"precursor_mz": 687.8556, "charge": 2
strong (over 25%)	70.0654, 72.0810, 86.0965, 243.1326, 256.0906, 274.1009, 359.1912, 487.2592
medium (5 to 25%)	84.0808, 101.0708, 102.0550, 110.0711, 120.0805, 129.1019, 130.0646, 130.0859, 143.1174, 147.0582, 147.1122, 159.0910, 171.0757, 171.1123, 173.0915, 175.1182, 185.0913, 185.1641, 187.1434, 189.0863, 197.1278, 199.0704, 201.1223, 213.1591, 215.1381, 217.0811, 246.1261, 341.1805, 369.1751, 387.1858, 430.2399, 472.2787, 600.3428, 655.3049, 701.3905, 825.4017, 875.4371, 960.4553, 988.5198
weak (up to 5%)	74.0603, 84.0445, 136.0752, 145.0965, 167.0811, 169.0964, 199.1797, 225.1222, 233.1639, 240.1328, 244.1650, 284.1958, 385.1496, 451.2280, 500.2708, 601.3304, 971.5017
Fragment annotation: 175.1182 = y1; 430.2399 = y4; 487.2592 = y5; 600.3428 = y6; 701.3905 = y7; 875.4371 = y8; 988.5198 = y9; 217.0811 = b2; 274.1009 = b3; 387.1858 = b4; 500.2708 = b5; 971.5017 = y9-NH3; 199.0704 = b2-H2O; 256.0906 = b3-H2O; 369.1751 = b4-H2O; 189.0863 = a2; 359.1912 = a4; 143.1174 = int. GI-CO; 169.0964 = int. PA; 171.1123 = int. GI; 187.1434 = int. TI-CO; 197.1278 = int. TI-H2O; 215.1381 = int. TI; 284.1958 = int. GII; 70.0654 = P immonium; 74.0603 = T immonium; 86.0965 = L/I immonium
Ranking:
1. N[Deamidated]TGIIC[Propionamide]TIGPASR | 0.99
Modified residues: deamidation on N1 and propionamide on C6 | Calculated monoisotopic mass: 1373.6973 Da | Mass error: -0.5 ppm | Share of listed intensity explained: 61% | Measured neutral mass: 1373.697 Da | Residues whose order the peaks leave open: N1-T2, P10-S12

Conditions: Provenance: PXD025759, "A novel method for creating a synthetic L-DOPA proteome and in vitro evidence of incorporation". The sample material stems from Homo sapiens. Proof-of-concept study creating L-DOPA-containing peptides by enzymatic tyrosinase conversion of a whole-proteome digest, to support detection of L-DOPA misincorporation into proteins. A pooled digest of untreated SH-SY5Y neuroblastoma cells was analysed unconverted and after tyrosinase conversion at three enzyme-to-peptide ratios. The sample: strain: SH-SY5Y; material: cell lysate tryptic digest (pooled, untreated cells); treatment: none (unconverted control digest); dose: none. The peptides come from proteins digested with trypsin. Instrument | Q Exactive.